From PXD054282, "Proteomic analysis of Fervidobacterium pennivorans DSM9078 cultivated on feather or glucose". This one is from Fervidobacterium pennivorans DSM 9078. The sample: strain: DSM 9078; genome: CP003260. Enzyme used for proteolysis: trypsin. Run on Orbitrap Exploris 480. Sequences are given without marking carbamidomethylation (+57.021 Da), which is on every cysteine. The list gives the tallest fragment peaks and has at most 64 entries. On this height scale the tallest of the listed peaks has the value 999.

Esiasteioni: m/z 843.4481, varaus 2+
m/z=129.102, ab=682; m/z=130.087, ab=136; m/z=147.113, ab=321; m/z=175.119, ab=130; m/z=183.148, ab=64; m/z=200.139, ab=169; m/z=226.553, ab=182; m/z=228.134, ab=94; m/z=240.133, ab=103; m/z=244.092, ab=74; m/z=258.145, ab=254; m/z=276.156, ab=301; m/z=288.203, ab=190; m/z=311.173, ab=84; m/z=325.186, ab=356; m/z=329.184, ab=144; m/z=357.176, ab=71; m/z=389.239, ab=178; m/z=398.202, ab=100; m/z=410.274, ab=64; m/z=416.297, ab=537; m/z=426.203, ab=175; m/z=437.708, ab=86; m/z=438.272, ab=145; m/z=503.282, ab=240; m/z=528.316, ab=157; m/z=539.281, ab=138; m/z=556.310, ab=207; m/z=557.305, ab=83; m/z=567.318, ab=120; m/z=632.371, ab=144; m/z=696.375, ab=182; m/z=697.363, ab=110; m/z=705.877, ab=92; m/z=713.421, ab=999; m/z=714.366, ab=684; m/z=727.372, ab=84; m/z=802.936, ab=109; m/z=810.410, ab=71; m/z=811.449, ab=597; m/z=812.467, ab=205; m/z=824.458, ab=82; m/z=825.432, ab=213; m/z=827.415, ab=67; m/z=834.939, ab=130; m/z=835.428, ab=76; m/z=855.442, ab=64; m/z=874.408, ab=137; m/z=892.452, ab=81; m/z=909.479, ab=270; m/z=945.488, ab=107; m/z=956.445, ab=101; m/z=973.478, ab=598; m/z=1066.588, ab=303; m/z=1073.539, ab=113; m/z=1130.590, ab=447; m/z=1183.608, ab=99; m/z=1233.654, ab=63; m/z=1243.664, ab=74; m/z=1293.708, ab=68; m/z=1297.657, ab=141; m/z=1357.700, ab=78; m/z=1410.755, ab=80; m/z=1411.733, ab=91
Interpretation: KAENIGNM[+15.9949]VPLNIEK
Posterior probability: 99%
Runners-up: none found
Formula: C72H124N20O24S
Cleavages seen: 11 of 14
From protein: ABC-type Fe3+-hydroxamate transport system, periplasmic component (Ferpe_0795, H9UBL8)
Residues: 78-92
Species: Fervidobacterium pennivorans
Precursor neutral mass: 1684.882 Da
Order taken from the database: K1-A2, G6-N7, P10-L11
Matched peaks: 129.10 (y_1-H2O) | 130.09 (y_1-NH3) | 147.11 (y_1) | 200.14 (b_2) | 228.13 (NI internal) | 244.09 (EN internal) | 258.15 (y_2-H2O) | 276.16 (y_2) | 311.17 (b_3-H2O) | 325.19 (PLN internal) | 329.18 (b_3) | 357.18 (ENI internal) | 389.24 (y_3) | 426.20 (b_4-NH3) | 437.71 (b_8++) | 438.27 (PLNI internal) | 503.28 (y_4) | 528.32 (a_5) | 539.28 (b_5-NH3) | 556.31 (b_5) | 567.32 (PLNIE internal) | 697.36 (b_13-NH3++) | 705.88 (b_13++) | 713.42 (y_6) | 727.37 (b_7) | 810.41 (b_8-CH4SO) | 811.45 (precursor-CH4SO++) | 834.94 (precursor-NH3++) | 874.41 (b_8) | 909.48 (b_9-CH4SO) | 945.49 (a_9) | 956.45 (b_9-NH3) | 973.48 (b_9) | 1066.59 (y_10-CH4SO) | 1130.59 (y_10) | 1183.61 (b_11) | 1233.65 (b_12-CH4SO) | 1243.66 (y_11) | 1293.71 (y_12-CH4SO) | 1297.66 (b_12) | 1357.70 (y_12) | 1410.76 (b_13)